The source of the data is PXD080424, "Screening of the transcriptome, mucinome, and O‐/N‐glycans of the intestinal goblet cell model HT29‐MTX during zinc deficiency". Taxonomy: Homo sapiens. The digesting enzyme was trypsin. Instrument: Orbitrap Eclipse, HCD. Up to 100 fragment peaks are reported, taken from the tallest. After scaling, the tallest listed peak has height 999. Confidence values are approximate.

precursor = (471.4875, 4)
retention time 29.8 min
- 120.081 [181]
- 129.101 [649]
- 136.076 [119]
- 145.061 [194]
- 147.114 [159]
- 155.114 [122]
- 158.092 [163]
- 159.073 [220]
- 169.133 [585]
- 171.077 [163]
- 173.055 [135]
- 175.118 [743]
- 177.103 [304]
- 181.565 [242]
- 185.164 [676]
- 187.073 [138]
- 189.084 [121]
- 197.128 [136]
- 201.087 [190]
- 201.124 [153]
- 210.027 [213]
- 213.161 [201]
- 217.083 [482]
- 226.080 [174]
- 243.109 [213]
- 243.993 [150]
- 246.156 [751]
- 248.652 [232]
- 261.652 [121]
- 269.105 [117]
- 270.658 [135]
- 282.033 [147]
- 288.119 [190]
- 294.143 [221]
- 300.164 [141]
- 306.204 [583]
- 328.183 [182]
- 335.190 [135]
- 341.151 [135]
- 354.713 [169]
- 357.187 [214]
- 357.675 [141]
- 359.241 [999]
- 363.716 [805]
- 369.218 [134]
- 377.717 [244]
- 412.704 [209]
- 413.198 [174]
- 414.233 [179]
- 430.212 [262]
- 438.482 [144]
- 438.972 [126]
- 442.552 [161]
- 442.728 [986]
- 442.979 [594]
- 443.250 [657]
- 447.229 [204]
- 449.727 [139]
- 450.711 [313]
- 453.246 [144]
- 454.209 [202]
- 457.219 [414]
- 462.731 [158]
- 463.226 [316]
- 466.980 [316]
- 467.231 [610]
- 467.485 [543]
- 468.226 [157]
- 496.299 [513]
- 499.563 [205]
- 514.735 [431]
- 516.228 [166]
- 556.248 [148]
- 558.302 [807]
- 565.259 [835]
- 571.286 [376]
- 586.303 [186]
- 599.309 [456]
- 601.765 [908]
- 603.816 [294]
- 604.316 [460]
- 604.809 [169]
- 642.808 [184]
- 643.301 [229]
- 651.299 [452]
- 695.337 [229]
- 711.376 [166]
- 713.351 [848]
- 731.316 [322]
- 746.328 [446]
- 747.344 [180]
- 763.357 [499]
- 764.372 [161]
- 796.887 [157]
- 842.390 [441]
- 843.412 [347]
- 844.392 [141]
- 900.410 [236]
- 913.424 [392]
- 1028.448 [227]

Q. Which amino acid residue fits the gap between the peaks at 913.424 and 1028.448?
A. The observed gap, 115.024, agrees with the residue mass of aspartate (D), 115.027.

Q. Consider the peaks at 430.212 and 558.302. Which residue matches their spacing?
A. A residue mass of 128.095, that of lysine (K), matches the observed gap of 128.090.

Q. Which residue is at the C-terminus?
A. Arginine, i.e. R.

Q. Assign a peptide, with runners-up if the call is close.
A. DGTRKPVTDAENCHLAR
Confidence: high, 99%

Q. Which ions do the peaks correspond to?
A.
145.06: a2
158.09: y1-17
173.06: b2
175.12: y1
246.16: y2
248.65: y4^2
288.12: internal TDA
328.18: b6^2
359.24: y3
377.72: b7^2
430.21: b4
442.55: y12^3
442.73: y16^4
442.98: y16^4 M+1
457.22: y8^2
466.98: p-18^4
467.23: p-17^4
467.49: p-17^4 M+1
496.30: y4
514.74: y9^2
556.25: y10-18^2
558.30: b5
565.26: y10^2
599.31: y5
642.81: b12^2
713.35: y6
796.89: y14-17^2
842.39: y7
913.42: y8
1028.45: y9